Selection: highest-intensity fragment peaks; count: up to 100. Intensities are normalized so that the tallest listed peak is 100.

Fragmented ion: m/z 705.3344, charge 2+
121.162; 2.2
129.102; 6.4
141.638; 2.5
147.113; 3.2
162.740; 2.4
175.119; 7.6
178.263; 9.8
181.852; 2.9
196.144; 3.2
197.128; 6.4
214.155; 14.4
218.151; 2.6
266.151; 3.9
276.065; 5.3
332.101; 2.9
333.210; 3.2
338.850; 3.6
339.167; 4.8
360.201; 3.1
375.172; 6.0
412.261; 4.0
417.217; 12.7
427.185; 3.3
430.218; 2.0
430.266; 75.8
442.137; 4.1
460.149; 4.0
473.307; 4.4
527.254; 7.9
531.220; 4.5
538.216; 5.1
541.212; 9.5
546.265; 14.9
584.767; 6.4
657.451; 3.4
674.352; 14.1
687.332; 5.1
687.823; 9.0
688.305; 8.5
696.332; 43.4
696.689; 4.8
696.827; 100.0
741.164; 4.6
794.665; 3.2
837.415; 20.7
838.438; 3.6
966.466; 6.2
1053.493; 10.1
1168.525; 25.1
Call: QLDSEYKEGGQR 99%
Formula: C58H92N18O23; Error: -2.9 ppm; Backbone bonds with an ion: 9 of 11; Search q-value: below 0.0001; Protein: Transmembrane protein 19 (Tmem19, Q91W52); Residues: 120-131; Order not fixed by the main ion series: Q1-L2, G10-Q11
Identified fragments: 696.827 p-NH3^2, 696.332 p-H2O^2, 1168.525 y10, 837.415 y7, 546.265 y5, 214.155 a2, 674.352 y6, 417.217 y4, 1053.493 y9, 527.254 y9^2, 175.119 y1, 584.767 y10^2, 966.466 y8, 339.167 b3-H2O, 427.185 b4-NH3, 360.201 y3

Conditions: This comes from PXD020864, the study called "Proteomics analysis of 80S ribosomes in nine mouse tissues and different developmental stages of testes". Species of origin: Mus musculus. Recorded for this sample: material: kidney; time: adult; extract: 80S ribosome (monosome) proteins. Enzyme: trypsin. Precursors were fragmented using HCD; instrument: Orbitrap Fusion Lumos.